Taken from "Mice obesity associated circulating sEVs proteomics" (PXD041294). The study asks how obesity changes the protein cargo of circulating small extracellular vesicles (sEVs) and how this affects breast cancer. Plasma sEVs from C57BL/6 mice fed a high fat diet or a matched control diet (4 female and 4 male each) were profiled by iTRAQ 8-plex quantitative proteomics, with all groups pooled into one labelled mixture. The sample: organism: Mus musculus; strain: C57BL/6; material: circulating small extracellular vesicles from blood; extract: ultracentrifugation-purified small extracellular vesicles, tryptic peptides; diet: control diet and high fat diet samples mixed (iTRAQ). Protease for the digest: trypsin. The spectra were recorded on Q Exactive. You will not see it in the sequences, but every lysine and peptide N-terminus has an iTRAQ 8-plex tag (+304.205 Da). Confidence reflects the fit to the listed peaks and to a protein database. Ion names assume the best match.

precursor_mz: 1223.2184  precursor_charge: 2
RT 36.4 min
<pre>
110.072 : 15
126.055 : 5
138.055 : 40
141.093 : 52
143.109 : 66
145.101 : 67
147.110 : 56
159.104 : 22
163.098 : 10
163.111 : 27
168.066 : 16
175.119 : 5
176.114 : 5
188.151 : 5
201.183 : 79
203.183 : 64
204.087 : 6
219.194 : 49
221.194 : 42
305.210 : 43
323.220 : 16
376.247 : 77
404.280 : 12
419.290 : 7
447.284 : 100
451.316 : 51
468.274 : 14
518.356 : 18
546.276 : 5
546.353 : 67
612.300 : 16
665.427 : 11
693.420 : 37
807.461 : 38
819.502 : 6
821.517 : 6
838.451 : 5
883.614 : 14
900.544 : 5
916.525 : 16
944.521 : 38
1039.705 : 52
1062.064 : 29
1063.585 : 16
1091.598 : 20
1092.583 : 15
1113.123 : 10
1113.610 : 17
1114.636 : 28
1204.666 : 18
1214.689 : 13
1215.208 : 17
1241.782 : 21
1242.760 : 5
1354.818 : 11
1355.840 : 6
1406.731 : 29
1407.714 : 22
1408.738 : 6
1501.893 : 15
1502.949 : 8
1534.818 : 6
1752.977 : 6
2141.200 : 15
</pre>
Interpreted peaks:
y1+: 451.316
y2+: 883.614
y4+: 1039.705
b1+: 376.247
b2+: 447.284
b3+: 546.353
b4+: 693.420
b5+: 807.461
b6+: 944.521
b7+: 1091.598
b8+: 1204.666
b10+: 1406.731
a2+: 419.290
a3+: 518.356
a4+: 665.427
a6+: 916.525
H immonium: 110.072
tag ion: 305.210
Likeliest peptide: AAVFNHFISDGVKK (firm)
PTMs: only the fixed ones; Formula: C92[13C]21H181N28[15N]3O28; Intensity explained: 40%; Bond coverage: 11 of 13; Order taken from the database: S9-D10, G11-V12